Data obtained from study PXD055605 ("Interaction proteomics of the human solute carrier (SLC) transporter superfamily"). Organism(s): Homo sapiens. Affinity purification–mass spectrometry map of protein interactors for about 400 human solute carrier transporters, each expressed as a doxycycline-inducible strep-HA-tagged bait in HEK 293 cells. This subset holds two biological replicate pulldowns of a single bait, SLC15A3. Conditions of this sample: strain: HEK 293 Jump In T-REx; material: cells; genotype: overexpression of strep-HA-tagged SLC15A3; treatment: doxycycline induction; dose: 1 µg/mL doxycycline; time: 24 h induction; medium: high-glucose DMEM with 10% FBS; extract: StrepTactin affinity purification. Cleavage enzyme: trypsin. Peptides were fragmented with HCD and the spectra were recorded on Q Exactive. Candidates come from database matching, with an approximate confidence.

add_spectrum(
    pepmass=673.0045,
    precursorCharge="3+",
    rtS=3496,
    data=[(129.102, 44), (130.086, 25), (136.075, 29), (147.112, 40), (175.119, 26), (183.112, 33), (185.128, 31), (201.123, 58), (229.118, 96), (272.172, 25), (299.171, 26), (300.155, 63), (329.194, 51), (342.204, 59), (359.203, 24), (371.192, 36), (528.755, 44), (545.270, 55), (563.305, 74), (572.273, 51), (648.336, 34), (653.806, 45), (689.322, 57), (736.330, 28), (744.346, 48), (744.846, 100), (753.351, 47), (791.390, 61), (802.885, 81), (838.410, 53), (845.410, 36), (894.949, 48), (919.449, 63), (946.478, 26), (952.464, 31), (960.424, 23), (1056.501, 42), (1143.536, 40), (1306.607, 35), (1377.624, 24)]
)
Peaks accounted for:
* 175.119 = y1 +R
* 272.172 = y2 +P
* 329.194 = y3 +G
* 563.305 = y5 +PH
* 791.390 = y7 +NN
* 919.449 = y8 +Q
* 1056.501 = y9 +H
* 528.755 = y9++
* 1143.536 = y10 +S
* 572.273 = y10++
* 1306.607 = y11 +Y
* 653.806 = y11++
* 1377.624 = y12 +A
* 689.322 = y12++
* 753.351 = y13++ +Q
* 802.885 = y14++ +V
* 838.410 = y15++ +A
* 894.949 = y16++ +L
* 952.464 = y17++ +D
* 229.118 = b2 +LD
* 342.204 = b3 +L
* 744.346 = y13-H2O++
* 744.846 = y13-NH3++
* 201.123 = a2
* 185.128 = LA internal
* 299.171 = AVQ internal
* 300.155 = DLA internal
* 136.075 = imm Y
Candidate: LDLAVQAYSHQNNPHGPR 0.99
Mods: none
Molecular formula: C87H133N29O27
Calculated monoisotopic mass: 2015.9926 Da
Precursor mass error: -0.4 ppm
Share of listed intensity explained: 78%
Cleavages seen: 15 of 17
Protein match: Gap junction gamma-1 protein (GJC1, P36383)
Residues: 349-366
Organism: Homo sapiens
Measured neutral mass: 2015.992 Da
Order not shown by the fragments: P14-H15